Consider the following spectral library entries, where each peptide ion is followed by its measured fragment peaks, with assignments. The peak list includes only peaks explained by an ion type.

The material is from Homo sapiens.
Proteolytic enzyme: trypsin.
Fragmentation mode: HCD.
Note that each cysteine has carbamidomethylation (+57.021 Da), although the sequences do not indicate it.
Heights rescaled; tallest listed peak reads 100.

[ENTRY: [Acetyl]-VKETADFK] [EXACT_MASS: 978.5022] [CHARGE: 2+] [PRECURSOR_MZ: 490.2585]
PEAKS
102.055:4 <immonium E>
114.091:27 <a1+>
120.080:19 <immonium F>
129.102:53 <y1-H2O+>
130.086:11 <y1-NH3+>
147.113:29 <y1+>
252.170:13 <b2-H2O+>
253.153:9 <b2-NH3+>
270.181:10 <b2+>
276.173:7 <y2-H2O+>
288.121:6 <int. TAD>
294.180:75 <y2+>
399.229:6 <b3+>
409.212:9 <y3+>
417.164:12 <int. ETAD>
419.723:5 <y7++>
480.250:9 <y4+>
481.252:18 <precursor-H2O++>
581.294:23 <y5+>
668.330:5 <b6-H2O+>
686.336:18 <b6+>
692.327:18 <y6-H2O+>
710.334:100 <y6+>
838.420:12 <y7+>
//
Est. probability: 0.99

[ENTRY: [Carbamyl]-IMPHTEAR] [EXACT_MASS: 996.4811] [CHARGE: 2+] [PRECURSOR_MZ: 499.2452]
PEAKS
235.119:18 <int. PH>
246.156:14 <y2+>
288.137:2 <b2+>
298.150:13 <y5-H2O++>
307.155:34 <y5++>
312.148:2 <b5++>
346.677:19 <y6-H2O++>
355.682:71 <y6++>
368.157:2 <int. HTE>
375.195:3 <y3+>
421.202:11 <y7++>
458.235:2 <y4-H2O+>
476.244:23 <y4+>
490.734:5 <precursor-NH3++>
613.303:20 <y5+>
692.348:3 <y6-H2O+>
693.335:4 <y6-NH3+>
710.356:100 <y6+>
841.398:9 <y7+>
//
Est. probability: 0.99

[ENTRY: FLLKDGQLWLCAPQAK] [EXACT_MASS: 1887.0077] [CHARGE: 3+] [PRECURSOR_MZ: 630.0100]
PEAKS
101.072:16 <immonium Q>
120.081:100 <immonium F>
129.102:60 <y1-H2O+>
130.087:19 <y1-NH3+>
147.113:22 <y1+>
159.092:56 <immonium W>
200.140:7 <y2-H2O+>
201.123:23 <y2-NH3+>
218.150:6 <y2+>
233.165:18 <a2+>
261.160:11 <b2+>
297.156:13 <int. APQ>
299.172:10 <int. GQL>
443.261:36 <y4+>
514.301:11 <y5+>
542.294:8 <b9-H2O++>
674.327:20 <y6+>
787.423:14 <y7+>
915.525:8 <b8+>
//
Est. probability: 0.99